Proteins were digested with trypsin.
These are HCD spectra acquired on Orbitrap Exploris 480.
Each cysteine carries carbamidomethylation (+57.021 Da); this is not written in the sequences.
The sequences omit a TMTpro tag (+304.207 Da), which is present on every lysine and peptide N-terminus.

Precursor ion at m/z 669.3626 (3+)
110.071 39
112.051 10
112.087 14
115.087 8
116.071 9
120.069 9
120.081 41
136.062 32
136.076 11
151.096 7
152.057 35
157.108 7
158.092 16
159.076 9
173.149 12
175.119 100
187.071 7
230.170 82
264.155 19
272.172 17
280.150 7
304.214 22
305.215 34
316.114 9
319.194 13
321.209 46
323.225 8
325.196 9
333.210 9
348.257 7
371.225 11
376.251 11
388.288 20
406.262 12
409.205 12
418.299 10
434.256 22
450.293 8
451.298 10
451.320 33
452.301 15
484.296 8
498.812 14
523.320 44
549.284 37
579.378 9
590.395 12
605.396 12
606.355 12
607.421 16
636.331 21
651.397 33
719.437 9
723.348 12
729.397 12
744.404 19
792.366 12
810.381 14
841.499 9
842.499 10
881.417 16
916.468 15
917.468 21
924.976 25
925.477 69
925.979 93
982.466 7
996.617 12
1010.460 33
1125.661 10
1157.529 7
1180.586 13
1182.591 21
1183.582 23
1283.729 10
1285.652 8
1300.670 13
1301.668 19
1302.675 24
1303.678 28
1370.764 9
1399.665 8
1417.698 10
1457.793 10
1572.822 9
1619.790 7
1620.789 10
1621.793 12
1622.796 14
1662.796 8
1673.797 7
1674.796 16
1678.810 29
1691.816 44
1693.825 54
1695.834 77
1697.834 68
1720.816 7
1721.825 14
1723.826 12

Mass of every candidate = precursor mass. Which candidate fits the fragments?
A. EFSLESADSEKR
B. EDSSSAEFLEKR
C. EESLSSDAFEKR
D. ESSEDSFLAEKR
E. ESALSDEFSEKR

(B)
How many b and y ions does each candidate match? 8 for A, 19 for B, 7 for C, 7 for D and 9 for E.

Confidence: firm, 99%
Marked peaks:
112.087 → imm R-NH3
120.081 → imm F
157.108 → y1-H2O
158.092 → y1-NH3
175.119 → y1
304.214 → y2 2+
305.215 → intact tag
406.262 → a1
434.256 → b1
498.812 → y5 2+
549.284 → b2
590.395 → y2-NH3
607.421 → y2
719.437 → y3-NH3
723.348 → b4
729.397 → y10 2+
792.366 → b5-H2O
810.381 → b5
881.417 → b6
982.466 → a7
996.617 → y5
1010.460 → b7
1125.661 → y6
1157.529 → b8
1283.729 → y8
1370.764 → y9
1399.665 → b10
1457.793 → y10
1572.822 → y11